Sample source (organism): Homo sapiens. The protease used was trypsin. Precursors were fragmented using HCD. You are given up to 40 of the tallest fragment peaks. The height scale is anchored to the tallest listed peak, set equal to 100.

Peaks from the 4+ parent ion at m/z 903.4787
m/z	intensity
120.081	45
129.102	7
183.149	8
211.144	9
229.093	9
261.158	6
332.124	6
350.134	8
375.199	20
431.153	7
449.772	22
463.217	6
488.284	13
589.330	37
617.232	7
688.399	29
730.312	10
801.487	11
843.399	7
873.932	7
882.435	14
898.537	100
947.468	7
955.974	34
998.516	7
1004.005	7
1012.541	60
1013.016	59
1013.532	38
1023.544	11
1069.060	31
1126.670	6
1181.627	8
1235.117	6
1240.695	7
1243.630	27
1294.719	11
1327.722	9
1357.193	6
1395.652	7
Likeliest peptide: NNSDWLLAKESHPATVFILFSDLNPLVTLGGNK 99%
Modifications: none
Share of listed intensity explained: 72%
Protein match: NAD-capped RNA hydrolase NUDT12 (NUDT12, Q9BQG2)
Observed mass: 3609.886 Da
Residues the ladder does not order: S3-D4, A8-V16, L23-N24, N32-K33
Peak identities:
mz,ion
120.081,immonium F
129.102,y1-H2O
183.149,PL-CO internal
211.144,PL internal
229.093,b2
261.158,y2
332.124,FSD-H2O internal
350.134,FSD internal
375.199,y4
431.153,b4
449.772,y9^2
463.217,LFSD internal
488.284,y5
589.330,y6
617.232,b5
688.399,y7
730.312,b6
801.487,y8
843.399,b7
873.932,b16-NH3^2
882.435,b16^2
898.537,y9
947.468,b17-NH3^2
955.974,b17^2
1004.005,b18-NH3^2
1069.060,b19^2
1235.117,b22-NH3^2
1240.695,y12
1243.630,b22^2
1327.722,y13
1357.193,b24^2